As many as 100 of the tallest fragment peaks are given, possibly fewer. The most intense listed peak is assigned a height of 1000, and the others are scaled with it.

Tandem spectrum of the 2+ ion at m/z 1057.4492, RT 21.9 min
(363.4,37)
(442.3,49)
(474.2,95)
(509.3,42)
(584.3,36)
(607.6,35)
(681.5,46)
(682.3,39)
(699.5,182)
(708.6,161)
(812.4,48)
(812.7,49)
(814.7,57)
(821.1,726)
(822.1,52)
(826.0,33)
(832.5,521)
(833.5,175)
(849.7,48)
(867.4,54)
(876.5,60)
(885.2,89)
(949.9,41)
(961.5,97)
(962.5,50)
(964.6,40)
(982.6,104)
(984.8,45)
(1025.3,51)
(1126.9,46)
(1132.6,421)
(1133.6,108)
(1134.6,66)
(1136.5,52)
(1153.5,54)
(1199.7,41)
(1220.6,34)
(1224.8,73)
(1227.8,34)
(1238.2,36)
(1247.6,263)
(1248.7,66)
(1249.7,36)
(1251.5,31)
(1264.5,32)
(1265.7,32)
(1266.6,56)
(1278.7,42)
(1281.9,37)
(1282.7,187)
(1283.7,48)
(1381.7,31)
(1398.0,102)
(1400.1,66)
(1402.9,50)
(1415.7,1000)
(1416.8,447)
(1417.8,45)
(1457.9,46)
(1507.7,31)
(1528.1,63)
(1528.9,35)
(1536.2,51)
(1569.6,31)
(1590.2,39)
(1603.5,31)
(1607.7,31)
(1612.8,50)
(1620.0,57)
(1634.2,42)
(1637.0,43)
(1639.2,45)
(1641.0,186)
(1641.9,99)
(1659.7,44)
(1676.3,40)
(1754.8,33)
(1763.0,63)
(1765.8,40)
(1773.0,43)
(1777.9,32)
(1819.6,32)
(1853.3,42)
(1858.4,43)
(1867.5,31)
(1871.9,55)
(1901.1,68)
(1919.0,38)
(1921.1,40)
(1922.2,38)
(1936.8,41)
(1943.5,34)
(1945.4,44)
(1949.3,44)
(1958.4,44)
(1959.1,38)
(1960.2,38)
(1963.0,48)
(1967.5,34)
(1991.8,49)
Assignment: TDEQPQPADGNEPQEDSTR (99%)
Modified residues: none
Monoisotopic mass: 2112.8832 Da
Explained intensity: 63%
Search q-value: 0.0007
Measured neutral mass: 2112.884 Da
Order taken from the database: T1-E3, P5-Q6, P7-A8, G10-N11, P13-Q14, E15-D16, S17-R19
Ions assigned: 363.4 y3, 474.2 b4, 681.5 b6-H2O, 699.5 b6, 708.6 y13++, 821.1 y15++, 832.5 y7, 833.5 y7 isotope, 867.4 b8, 885.2 y16++, 961.5 y8, 962.5 y8 isotope, 964.6 b9-H2O, 982.6 b9, 1132.6 y10, 1133.6 y10 isotope, 1136.5 b11-NH3, 1153.5 b11, 1247.6 y11, 1248.7 y11 isotope, 1265.7 b12-NH3, 1282.7 b12, 1283.7 b12 isotope, 1415.7 y13, 1416.8 y13 isotope, 1507.7 b14, 1641.0 y15, 1641.9 y15 isotope

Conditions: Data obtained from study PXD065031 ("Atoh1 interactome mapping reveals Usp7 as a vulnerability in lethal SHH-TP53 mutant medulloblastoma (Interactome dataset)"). Organism: Mus musculus. Tumor lysate (TAP buffer) tandem affinity purified with anti-Flag M2 then anti-HA beads; on-bead trypsin digestion; MudPIT analysis on Easy nano-LC coupled to LTQ Orbitrap Velos. Recorded for this sample: material: SHH medulloblastoma tumor; health: SHH medulloblastoma; extract: Flag/HA tandem affinity purification, on-bead trypsin digest. enzyme=trypsin. Instrument: LTQ Orbitrap Velos (fragmentation by CID). Fragment masses are of low resolution, good to about 0.5 m/z.